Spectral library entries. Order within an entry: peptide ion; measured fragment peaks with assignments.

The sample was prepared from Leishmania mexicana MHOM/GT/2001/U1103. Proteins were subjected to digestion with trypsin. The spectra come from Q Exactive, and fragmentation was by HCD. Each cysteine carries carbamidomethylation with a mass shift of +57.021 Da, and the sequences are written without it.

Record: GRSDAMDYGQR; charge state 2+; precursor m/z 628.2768
mz[186.087] = 5 (GQ internal); mz[197.103] = 31 (b2-NH3); mz[203.121] = 11; mz[214.130] = 7 (b2); mz[226.119] = 5; mz[268.140] = 8;
mz[269.123] = 9; mz[274.104] = 8 (SDA internal); mz[286.151] = 7 (y2-NH3); mz[326.145] = 15; mz[343.172] = 9 (y3-NH3); mz[344.203] = 3;
mz[360.199] = 9 (y3); mz[416.189] = 36 (b4); mz[470.198] = 5 (b5-NH3); mz[487.227] = 9 (b5); mz[506.236] = 7 (y4-NH3); mz[523.262] = 95 (y4);
mz[590.268] = 3 (a6); mz[618.265] = 9 (b6); mz[638.290] = 15 (y5); mz[661.309] = 14; mz[696.370] = 7; mz[715.284] = 3 (b7-H2O);
mz[733.293] = 100 (b7); mz[769.329] = 15 (y6); mz[803.382] = 6; mz[825.407] = 7; mz[840.365] = 33 (y7); mz[890.416] = 17;
mz[896.436] = 11; mz[897.464] = 9; mz[953.384] = 12 (b9); mz[955.392] = 8 (y8); mz[1007.490] = 6; mz[1025.512] = 9;
mz[1042.429] = 24 (y9); mz[1053.446] = 7 (a10); mz[1081.447] = 6 (b10); mz[1099.462] = 6
Confidence: high

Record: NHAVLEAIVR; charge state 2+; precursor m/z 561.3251
mz[181.108] = 7 (HA-CO internal); mz[187.144] = 5; mz[189.077] = 5; mz[190.061] = 8; mz[207.087] = 15; mz[209.103] = 13 (HA internal);
mz[213.159] = 8 (VL internal); mz[216.098] = 6; mz[217.071] = 8; mz[218.056] = 5; mz[224.113] = 9 (a2); mz[235.082] = 85 (b2-NH3);
mz[243.134] = 8 (LE internal); mz[252.109] = 82 (b2); mz[257.160] = 11 (y2-NH3); mz[274.187] = 5 (y2); mz[288.109] = 7; mz[289.093] = 6;
mz[305.136] = 6 (b3-H2O); mz[306.119] = 23 (b3-NH3); mz[314.170] = 15 (LEA internal); mz[323.146] = 32 (b3); mz[405.187] = 5 (b4-NH3); mz[413.239] = 14 (AVLE internal);
mz[422.214] = 5 (b4); mz[458.308] = 25 (y4); mz[484.275] = 11; mz[504.302] = 5 (y9++); mz[512.297] = 4; mz[526.320] = 4;
mz[535.293] = 8 (b5); mz[587.352] = 18 (y5); mz[620.858] = 5; mz[700.435] = 45 (y6); mz[732.403] = 23; mz[799.504] = 71 (y7);
mz[809.490] = 7; mz[810.467] = 5; mz[870.540] = 100 (y8); mz[880.530] = 8
Confidence: high